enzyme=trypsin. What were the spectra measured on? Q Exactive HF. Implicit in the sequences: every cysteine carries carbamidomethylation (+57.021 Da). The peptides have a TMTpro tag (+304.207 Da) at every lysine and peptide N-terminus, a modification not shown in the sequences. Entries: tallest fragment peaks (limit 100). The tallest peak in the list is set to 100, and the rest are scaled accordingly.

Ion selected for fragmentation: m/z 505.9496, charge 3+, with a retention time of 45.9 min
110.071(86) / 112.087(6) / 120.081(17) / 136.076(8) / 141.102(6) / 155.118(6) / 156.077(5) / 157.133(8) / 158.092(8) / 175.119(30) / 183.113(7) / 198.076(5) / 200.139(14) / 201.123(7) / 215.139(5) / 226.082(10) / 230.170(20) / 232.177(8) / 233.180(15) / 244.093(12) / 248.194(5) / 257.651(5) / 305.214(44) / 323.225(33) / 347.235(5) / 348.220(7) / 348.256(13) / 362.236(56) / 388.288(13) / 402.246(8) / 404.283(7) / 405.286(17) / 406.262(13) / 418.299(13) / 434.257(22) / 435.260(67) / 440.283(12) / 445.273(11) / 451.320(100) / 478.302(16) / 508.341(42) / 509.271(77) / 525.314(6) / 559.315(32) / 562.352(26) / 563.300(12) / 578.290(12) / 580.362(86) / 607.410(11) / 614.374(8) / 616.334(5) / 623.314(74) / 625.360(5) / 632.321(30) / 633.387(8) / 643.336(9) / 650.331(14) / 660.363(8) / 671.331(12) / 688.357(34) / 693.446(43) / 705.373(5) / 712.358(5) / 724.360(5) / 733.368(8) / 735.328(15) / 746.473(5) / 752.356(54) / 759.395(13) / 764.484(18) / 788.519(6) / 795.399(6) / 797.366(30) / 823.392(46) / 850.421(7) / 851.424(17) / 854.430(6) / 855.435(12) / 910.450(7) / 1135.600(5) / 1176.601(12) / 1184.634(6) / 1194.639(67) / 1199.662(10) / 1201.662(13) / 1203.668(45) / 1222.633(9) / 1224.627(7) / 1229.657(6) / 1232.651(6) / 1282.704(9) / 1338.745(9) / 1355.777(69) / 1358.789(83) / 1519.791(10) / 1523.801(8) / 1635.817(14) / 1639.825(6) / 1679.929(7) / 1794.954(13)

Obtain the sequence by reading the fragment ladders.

The precursor has m/z 505.9496 and charge 3+, which gives a neutral mass of 1514.827 Da.

y ladder (C-terminus first), start = water + proton (19.018):
y1 451.320: +432.302 = K(+304.21)
y2 580.362: +129.042 = E
y3 693.446: +113.084 = L/I
y4 764.484: +71.038 = A
From: last y ion; to: whole peptide (MH+); difference: 751.35 = an open gap

The b-ion series, read from the N-terminus, with a start of 1.007 (one proton):
b1 362.236: +361.229 = G with the terminal +304.21
b2 509.271: +147.035 = M(+15.99)
b3 623.314: +114.043 = N
b4 752.356: +129.042 = E
b5 823.392: +71.036 = A
Taking water and the last b ion from MH+ leaves 674.43 = an open gap

matched_peptide = GM[+15.9949]NEALEK; calculated_mass = 1514.826 Da. Caveat: nothing in these steps tells L from I.

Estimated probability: 0.99
Ions assigned: 451.320 y1; 580.362 y2; 693.446 y3; 764.484 y4; 362.236 b1; 509.271 b2; 623.314 b3; 752.356 b4; 823.392 b5; 562.352 y2-H2O; 746.473 y4-H2O; 445.273 b2-CH4SO; 559.315 b3-CH4SO; 688.357 b4-CH4SO; 735.328 b4-NH3; 759.395 b5-CH4SO; 724.360 a4; 795.399 a5; 305.214 cleaved tag